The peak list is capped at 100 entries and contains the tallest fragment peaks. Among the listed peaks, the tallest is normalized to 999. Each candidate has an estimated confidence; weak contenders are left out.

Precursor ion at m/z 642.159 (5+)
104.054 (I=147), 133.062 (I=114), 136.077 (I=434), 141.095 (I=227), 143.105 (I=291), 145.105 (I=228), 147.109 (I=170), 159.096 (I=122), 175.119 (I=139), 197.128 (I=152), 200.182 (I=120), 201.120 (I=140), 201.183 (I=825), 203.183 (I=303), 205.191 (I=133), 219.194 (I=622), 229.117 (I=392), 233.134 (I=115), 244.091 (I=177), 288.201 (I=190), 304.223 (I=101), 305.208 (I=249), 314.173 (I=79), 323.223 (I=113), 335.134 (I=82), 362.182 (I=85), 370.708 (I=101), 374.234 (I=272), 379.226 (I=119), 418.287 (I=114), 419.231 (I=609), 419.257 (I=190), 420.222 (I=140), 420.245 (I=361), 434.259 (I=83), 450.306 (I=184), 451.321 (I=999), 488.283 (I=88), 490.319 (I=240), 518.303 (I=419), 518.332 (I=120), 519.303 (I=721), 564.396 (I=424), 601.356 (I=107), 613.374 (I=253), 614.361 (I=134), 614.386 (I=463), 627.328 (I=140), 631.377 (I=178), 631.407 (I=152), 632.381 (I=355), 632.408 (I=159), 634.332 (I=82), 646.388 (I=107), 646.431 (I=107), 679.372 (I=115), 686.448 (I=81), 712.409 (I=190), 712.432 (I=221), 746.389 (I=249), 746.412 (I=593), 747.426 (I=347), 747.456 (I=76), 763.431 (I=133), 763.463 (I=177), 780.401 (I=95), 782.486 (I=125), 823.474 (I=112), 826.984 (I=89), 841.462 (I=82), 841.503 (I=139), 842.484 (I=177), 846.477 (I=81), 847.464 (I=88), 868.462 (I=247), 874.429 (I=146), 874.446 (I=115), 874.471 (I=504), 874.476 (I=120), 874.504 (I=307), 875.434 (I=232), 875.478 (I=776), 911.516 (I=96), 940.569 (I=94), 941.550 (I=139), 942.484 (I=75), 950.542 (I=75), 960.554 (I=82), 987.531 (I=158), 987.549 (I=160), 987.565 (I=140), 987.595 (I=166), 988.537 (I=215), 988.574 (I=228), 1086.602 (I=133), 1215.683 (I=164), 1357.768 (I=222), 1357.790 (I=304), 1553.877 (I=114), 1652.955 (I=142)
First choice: LDIYVAAAGISLQGILPVM[+15.9949]LDVGTSNQK[+304.2054] - about even, 50% / LDIYVAAAGISLQGILP[+15.9949]VMLDVGTSNQK[+304.2054] - less likely, 5%
The fragments leave the site open.
Measured neutral mass: 3205.759 Da
Identified fragments under the best match: 104.054 (immonium M), 136.077 (immonium Y), 201.120 (a2), 229.117 (b2), 451.321 (y1), 519.303 (y7^2), 746.412 (b7), 763.431 (y4-NH3), 846.477 (a9), 874.471 (b9), 987.549 (b10)

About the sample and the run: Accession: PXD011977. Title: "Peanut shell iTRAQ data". The analysed material came from Arachis hypogaea. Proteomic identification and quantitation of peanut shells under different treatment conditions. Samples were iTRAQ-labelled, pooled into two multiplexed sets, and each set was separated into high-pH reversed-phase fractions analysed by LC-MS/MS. Conditions of this sample: run type: fraction series; material: shell; extract: high-pH reversed-phase peptide fraction; itraq channels: mixed treatment conditions. Protease for the digest: trypsin. The experiment used TripleTOF 5600 as its mass spectrometer.